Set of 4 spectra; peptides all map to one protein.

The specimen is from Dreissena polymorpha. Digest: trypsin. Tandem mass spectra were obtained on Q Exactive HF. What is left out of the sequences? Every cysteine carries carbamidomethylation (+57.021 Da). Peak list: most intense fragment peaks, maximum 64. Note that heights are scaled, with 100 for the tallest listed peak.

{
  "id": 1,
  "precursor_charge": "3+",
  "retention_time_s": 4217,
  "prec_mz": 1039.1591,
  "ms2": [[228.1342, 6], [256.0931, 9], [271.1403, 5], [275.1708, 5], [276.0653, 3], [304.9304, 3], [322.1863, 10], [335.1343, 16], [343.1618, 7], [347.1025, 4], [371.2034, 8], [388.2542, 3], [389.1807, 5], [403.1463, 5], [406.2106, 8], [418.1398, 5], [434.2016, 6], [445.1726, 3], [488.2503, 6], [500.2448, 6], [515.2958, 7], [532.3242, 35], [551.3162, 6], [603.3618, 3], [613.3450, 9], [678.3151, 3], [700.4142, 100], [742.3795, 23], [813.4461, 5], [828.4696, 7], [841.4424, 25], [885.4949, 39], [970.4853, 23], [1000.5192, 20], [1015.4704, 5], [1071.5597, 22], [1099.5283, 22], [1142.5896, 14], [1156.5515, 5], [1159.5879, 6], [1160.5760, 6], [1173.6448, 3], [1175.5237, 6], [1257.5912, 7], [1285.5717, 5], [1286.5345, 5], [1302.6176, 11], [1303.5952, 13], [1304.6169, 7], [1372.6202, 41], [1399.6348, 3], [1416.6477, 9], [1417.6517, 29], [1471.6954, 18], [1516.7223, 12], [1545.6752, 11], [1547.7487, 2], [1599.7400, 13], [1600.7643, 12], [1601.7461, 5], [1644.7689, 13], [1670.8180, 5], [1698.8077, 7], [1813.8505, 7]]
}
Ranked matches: {"RVDEIEVEEGTDVQVDCAADGQPAPIFR": "99%"}
Peak labels:
int(VQ) 228.1342
int(DC) 276.0653
y2 322.1863
int(DVQ) 343.1618
int(DCA) 347.1025
b3 371.2034
int(EGTD) 403.1463
int(DCAA) 418.1398
b4 500.2448
y4-NH3 515.2958
y4 532.3242
y5 603.3618
y6 700.4142
b6 742.3795
a7 813.4461
y7 828.4696
b7 841.4424
y8 885.4949
b8 970.4853
y9 1000.5192
y10 1071.5597
b9 1099.5283
y11 1142.5896
b10 1156.5515
b11 1257.5912
y12 1302.6176
b12 1372.6202
y13-H2O 1399.6348
y13 1417.6517
b13 1471.6954
y14 1516.7223
b14 1599.7400
y15 1644.7689
a15 1670.8180
b15 1698.8077
b16 1813.8505

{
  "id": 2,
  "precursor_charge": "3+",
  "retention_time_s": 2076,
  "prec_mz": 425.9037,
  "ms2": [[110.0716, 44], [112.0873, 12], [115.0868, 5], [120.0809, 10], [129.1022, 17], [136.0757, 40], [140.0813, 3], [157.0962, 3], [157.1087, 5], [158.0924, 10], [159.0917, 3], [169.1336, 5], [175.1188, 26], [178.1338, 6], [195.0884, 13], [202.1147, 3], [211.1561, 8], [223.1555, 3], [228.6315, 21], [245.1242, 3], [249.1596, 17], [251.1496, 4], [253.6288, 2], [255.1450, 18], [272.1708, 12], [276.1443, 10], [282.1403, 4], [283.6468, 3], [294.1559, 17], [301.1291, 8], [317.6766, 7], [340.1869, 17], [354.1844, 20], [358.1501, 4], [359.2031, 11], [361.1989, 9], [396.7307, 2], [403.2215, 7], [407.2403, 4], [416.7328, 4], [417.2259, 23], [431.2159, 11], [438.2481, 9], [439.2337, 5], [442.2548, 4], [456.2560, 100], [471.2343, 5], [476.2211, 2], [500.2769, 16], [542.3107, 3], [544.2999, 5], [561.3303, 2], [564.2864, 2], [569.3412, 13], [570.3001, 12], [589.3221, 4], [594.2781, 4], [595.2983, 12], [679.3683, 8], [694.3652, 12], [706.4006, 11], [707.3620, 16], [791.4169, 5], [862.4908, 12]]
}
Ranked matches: {"LYHGVHLPSPR": "99%"}
Peak labels:
imm H 110.0716
imm R-NH3 112.0873
int(GV-CO) 129.1022
imm Y 136.0757
int(GV) 157.0962
y1-H2O 157.1087
y1-NH3 158.0924
y1 175.1188
int(HG) 195.0884
int(HL-CO) 223.1555
y4²⁺ 228.6315
a2 249.1596
int(HL) 251.1496
y2-NH3 255.1450
y2 272.1708
int(HGV) 294.1559
int(YH) 301.1291
b6²⁺ 354.1844
int(YHG) 358.1501
y3 359.2031
int(GVHL) 407.2403
int(HGVH) 431.2159
y4-H2O 438.2481
y4-NH3 439.2337
y4 456.2560
b4 471.2343
y9²⁺ 500.2769
a5 542.3107
y5 569.3412
b5 570.3001
a6 679.3683
y6 706.4006
b6 707.3620
y8 862.4908

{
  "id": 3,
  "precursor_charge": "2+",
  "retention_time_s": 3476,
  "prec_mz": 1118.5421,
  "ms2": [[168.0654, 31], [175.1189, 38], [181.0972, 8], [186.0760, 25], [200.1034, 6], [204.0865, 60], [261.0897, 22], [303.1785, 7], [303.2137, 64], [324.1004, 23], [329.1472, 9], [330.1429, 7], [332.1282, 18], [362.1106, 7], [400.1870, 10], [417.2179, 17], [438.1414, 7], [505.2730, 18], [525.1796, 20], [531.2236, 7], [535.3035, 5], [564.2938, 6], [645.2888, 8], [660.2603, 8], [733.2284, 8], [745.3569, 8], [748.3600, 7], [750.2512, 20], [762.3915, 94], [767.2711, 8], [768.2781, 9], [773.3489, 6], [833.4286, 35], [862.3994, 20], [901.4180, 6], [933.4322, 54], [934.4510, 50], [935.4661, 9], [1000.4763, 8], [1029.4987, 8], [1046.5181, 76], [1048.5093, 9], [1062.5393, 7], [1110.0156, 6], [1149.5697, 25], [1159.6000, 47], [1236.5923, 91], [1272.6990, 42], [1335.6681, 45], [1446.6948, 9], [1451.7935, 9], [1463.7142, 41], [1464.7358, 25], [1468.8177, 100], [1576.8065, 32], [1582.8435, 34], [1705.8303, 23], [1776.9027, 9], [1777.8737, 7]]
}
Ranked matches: {"MEAQAELQVSSQTAPTFNQR": "99%"}
Peak labels:
y1 175.1189
int(AQ) 200.1034
b2 261.0897
y2 303.1785
int(EAQ) 329.1472
b3 332.1282
y3-NH3 400.1870
y3 417.2179
b5 531.2236
y4 564.2938
b6 660.2603
y6-NH3 745.3569
y6 762.3915
b7 773.3489
y7 833.4286
b8 901.4180
b9 1000.4763
y9 1062.5393
precursor-NH3²⁺ 1110.0156
y10 1149.5697
y11 1236.5923
y12 1335.6681
y13-NH3 1446.6948
y13 1463.7142
y14 1576.8065
y15 1705.8303
y16 1776.9027

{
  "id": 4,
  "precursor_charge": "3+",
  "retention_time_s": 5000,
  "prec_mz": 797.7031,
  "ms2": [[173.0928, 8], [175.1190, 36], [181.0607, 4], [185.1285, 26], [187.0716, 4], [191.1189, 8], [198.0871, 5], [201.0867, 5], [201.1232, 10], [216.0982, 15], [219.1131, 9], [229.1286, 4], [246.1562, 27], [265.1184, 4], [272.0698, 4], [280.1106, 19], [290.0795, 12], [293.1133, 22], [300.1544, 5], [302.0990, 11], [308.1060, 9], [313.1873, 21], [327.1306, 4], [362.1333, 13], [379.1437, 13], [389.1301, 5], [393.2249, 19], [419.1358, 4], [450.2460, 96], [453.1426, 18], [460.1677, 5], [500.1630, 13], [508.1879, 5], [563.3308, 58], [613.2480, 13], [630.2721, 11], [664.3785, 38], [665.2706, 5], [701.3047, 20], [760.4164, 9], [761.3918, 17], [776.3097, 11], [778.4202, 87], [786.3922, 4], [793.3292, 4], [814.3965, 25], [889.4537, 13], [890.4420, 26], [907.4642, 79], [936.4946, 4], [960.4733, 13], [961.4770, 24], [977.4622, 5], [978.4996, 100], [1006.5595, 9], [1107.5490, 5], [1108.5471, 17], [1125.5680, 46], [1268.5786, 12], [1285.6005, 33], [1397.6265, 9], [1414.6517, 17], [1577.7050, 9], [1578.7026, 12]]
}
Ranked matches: {"AIQSDEGLYECFAENTLGFAR": "99%"}
Peak labels:
int(AE-CO) 173.0928
y1 175.1190
b2 185.1285
int(EG) 187.0716
int(FA-CO) 191.1189
int(QS-H2O) 198.0871
int(AE) 201.0867
int(QS) 216.0982
int(FA) 219.1131
y2-NH3 229.1286
y2 246.1562
int(YE-CO) 265.1184
int(EC-H2O) 272.0698
int(CF-CO) 280.1106
int(EC) 290.0795
int(YE) 293.1133
int(EGL) 300.1544
int(DEG) 302.0990
int(CF) 308.1060
b3 313.1873
int(CFA) 379.1437
int(SDEG) 389.1301
y3 393.2249
y4 450.2460
int(YEC) 453.1426
int(QSDE) 460.1677
int(ECFA) 508.1879
y5 563.3308
y6 664.3785
b7 701.3047
y7-H2O 760.4164
y7-NH3 761.3918
y7 778.4202
b8 814.3965
y8-H2O 889.4537
y8-NH3 890.4420
y8 907.4642
y9-NH3 961.4770
b9 977.4622
y9 978.4996
y10-H2O 1107.5490
y10-NH3 1108.5471
y10 1125.5680
y11-NH3 1268.5786
y11 1285.6005
y12-NH3 1397.6265
y12 1414.6517
y13 1577.7050
y13 13C 1578.7026

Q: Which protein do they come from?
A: Peroxidasin (DPMN_039541, A0A9D4CW58).

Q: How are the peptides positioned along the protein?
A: MEAQAELQVSSQTAPTFNQR (56-75), RVDEIEVEEGTDVQVDCAADGQPAPIFR (76-103), AIQSDEGLYECFAENTLGFAR (129-149), LYHGVHLPSPR (330-340).

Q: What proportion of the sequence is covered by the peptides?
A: Of 1017 residues, they cover 80 (8%).